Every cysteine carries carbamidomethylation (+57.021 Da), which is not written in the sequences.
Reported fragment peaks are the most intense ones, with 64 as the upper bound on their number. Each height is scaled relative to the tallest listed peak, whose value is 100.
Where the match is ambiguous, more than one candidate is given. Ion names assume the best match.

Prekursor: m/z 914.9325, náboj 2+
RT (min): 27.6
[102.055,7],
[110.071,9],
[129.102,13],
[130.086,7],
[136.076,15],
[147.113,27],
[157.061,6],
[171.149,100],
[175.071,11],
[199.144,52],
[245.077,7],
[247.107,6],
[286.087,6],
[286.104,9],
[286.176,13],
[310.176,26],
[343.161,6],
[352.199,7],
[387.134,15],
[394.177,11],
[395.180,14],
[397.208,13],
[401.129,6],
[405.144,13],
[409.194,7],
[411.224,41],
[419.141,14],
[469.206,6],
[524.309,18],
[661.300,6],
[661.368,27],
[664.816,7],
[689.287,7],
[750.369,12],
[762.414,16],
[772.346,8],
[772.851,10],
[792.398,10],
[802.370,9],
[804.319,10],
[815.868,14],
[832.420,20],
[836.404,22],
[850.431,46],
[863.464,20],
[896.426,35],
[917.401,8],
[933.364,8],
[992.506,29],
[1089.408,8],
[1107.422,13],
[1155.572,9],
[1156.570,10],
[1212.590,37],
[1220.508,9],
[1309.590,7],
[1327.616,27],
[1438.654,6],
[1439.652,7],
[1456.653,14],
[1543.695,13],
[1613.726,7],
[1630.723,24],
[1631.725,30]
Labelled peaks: 147.113 (y1), 310.176 (y2), 411.224 (y3), 524.309 (y4), 661.368 (y5), 762.414 (y6), 863.464 (y7), 992.506 (y8), 1155.572 (y9), 1212.590 (y10), 1327.616 (y11), 1456.653 (y12), 1543.695 (y13), 772.346 (y13++), 1630.723 (y14), 815.868 (y14++), 199.144 (b2), 286.176 (b3), 129.102 (y1-H2O), 130.086 (y1-NH3), 1438.654 (y12-H2O), 171.149 (a2), 157.061 (internal-SS-H2O), 175.071 (internal-SS), 245.077 (internal-ED), 352.199 (internal-THI), 419.141 (internal-SSED), 469.206 (internal-ETTH), 102.055 (imm E), 110.071 (imm H), 136.076 (imm Y), 772.851 (y13++ isotope), 1156.570 (y9 isotope), 1439.652 (y12-H2O isotope), 1631.725 (y14 isotope)
Candidate peptides:
1. VVSSEDGYETTHITYK, probability 0.99
PTMs: none | Molecular formula: C80H121N19O30 | Calculated monoisotopic mass: 1827.8527 Da | Error: -1.2 ppm | Explained intensity: 66% | Bonds covered: 14 of 15 | Order taken from the database: none

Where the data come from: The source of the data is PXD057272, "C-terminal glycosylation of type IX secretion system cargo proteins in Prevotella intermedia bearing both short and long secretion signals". Organism: Prevotella intermedia ATCC 25611 = DSM 20706. The sample: strain: ATCC 25611; medium: brain-heart infusion and tryptic soy broth with hemin, vitamin K and cysteine; time: 24 h growth. Protease for the digest: trypsin. MS/MS acquired on Orbitrap Fusion Lumos.